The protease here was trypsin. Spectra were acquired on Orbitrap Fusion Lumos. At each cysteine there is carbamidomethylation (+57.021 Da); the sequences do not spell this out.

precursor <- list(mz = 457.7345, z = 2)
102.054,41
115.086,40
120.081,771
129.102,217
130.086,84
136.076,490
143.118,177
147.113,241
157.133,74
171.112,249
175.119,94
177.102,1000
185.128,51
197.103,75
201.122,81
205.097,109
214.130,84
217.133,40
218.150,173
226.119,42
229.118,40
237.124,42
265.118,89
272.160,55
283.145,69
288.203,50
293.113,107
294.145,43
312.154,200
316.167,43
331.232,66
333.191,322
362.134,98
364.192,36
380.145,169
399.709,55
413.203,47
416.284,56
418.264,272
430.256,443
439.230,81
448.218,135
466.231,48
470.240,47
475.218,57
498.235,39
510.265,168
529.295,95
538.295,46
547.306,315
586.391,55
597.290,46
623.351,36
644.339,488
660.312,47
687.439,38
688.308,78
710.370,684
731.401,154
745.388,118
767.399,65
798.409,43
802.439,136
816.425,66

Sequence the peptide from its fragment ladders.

The 2+ precursor ion, m/z 457.7345, has neutral mass 913.454 Da.

y series, read from the C-terminus, starting from water plus a proton (19.018):
y1 147.113: +128.095 = K
y2 218.150: +71.037 = A
y3 331.232: +113.082 = L/I
y4 418.264: +87.032 = S
y5 547.306: +129.042 = E
y6 710.370: +163.064 = Y
From the final y ion to the full peptide (MH+): 204.09 = a gap that could be F + G

Reading, N- to C-terminus: <204.09>YESLAK (unresolved stretches are given as masses). L = Leu or Ile.

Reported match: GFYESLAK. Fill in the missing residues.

204.09: GF, 204.090 by calculation
The peptide's calculated mass is 913.455 Da.

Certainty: 99%
Interpreted peaks:
E immonium 102.054
F immonium 120.081
y1-H2O 129.102
y1-NH3 130.086
Y immonium 136.076
y1 147.113
int. LA-CO 157.133
a2 177.102
int. LA 185.128
y2-NH3 201.122
b2 205.097
y2 218.150
int. YE-CO 265.118
int. SLA 272.160
int. YE 293.113
y3 331.232
int. YES-H2O 362.134
int. YES 380.145
y4 418.264
y5-H2O 529.295
y5 547.306
y6 710.370